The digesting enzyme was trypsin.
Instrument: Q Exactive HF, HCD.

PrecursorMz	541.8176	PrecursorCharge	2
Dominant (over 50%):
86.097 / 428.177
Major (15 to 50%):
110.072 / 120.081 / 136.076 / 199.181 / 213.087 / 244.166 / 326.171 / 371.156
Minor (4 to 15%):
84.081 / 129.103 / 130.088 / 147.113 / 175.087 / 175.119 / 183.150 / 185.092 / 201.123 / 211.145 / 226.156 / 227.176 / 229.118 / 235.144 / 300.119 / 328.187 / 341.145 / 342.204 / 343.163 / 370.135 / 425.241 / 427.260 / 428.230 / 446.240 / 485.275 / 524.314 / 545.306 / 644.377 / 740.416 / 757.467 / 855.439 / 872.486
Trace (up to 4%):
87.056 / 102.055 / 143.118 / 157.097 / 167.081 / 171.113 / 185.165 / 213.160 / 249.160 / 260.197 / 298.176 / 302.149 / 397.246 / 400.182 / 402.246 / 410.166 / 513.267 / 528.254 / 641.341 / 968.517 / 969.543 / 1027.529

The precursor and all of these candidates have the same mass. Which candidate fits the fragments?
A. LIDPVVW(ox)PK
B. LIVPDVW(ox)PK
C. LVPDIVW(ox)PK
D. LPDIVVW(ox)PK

D
Matches (b and y ions) = 9 for A, 7 for B, 8 for C and 11 for D.

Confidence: probable, 90%
Interpreted peaks:
y1 147.11
y2 244.17
y3 446.24
y4 545.31
y5 644.38
y6 757.47
y7 872.49
y8 969.54
y8++ 485.28
b2 211.15
b3 326.17
y1-H2O 129.10
y1-NH3 130.09
y2-H2O 226.16
y7-NH3++ 428.23
a2 183.15
a3 298.18
int DIV 328.19
int PDIV 425.24
K-NH3 immonium 84.08
L/I immonium 86.10